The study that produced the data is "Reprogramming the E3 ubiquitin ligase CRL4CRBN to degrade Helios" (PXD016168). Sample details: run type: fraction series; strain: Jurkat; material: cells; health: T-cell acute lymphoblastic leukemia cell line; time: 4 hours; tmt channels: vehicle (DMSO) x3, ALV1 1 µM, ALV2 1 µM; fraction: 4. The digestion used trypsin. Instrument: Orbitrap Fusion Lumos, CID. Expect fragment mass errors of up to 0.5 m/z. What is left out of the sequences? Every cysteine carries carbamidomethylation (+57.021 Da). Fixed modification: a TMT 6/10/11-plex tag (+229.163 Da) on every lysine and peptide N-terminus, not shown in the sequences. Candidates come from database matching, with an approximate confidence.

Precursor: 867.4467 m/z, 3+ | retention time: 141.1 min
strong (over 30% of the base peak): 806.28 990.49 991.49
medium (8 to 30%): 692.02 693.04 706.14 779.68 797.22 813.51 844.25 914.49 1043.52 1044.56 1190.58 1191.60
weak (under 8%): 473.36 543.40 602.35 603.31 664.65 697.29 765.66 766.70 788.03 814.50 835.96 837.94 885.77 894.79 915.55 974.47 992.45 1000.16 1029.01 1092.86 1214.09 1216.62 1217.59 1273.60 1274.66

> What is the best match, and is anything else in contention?
TLVSSSADPEGHFETPIWIER (confidence 0.99)

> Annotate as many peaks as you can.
{"b3": 543.40, "a4": 602.35, "y4": 603.31, "y11 2+": 693.04, "b12 2+": 706.14, "b13 2+": 779.68, "y13 2+": 806.28, "y6": 813.51, "b14 2+": 844.25, "y7": 914.49, "b8": 990.49, "b8 iso1": 991.49, "y8": 1043.52, "y9": 1190.58, "b20 2+": 1214.09, "b10": 1216.62, "b11": 1273.60, "b11 iso1": 1274.66}